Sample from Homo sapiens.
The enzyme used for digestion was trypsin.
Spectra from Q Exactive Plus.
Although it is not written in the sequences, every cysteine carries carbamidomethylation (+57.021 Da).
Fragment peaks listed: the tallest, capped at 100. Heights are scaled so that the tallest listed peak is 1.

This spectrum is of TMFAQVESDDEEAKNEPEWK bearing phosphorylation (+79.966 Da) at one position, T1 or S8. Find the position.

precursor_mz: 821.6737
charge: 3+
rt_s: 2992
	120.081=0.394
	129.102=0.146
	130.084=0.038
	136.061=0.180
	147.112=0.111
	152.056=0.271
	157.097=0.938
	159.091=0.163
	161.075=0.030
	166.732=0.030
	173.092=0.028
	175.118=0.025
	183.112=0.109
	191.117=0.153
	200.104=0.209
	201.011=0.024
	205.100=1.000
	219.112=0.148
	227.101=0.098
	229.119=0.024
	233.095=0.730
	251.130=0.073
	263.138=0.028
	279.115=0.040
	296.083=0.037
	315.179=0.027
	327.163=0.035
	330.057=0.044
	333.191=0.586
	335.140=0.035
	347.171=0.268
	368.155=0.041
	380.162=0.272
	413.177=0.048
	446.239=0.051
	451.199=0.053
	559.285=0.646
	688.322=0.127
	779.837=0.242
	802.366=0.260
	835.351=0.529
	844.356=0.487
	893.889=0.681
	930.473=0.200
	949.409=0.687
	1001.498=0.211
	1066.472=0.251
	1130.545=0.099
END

The modification must be on S8, not on T1, to fit b2+ at 233.095, b3+ at 380.162 and b4+ at 451.199. The site is S8, and the peptide is written TMFAQVES(ph)DDEEAKNEPEWK.

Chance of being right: 0.99
Annotation:
120.081  imm. F
129.102  y1-H2O+
130.084  y1-NH3+
147.112  y1+
159.091  imm. W
191.117  int FA-CO
200.104  int AQ
205.100  a2+
219.112  int FA
227.101  int EP
229.119  int VE
233.095  b2+
279.115  int MF
315.179  y2-H2O+
333.191  y2+
347.171  int FAQ
380.162  b3+
413.177  int PEW
446.239  int FAQV
451.199  b4+
559.285  y4+
688.322  y5+
779.837  y13-H3PO4++
802.366  y6+
844.356  y14-H3PO4++
893.889  y15-H3PO4++
930.473  y7+
1001.498  y8+
1130.545  y9+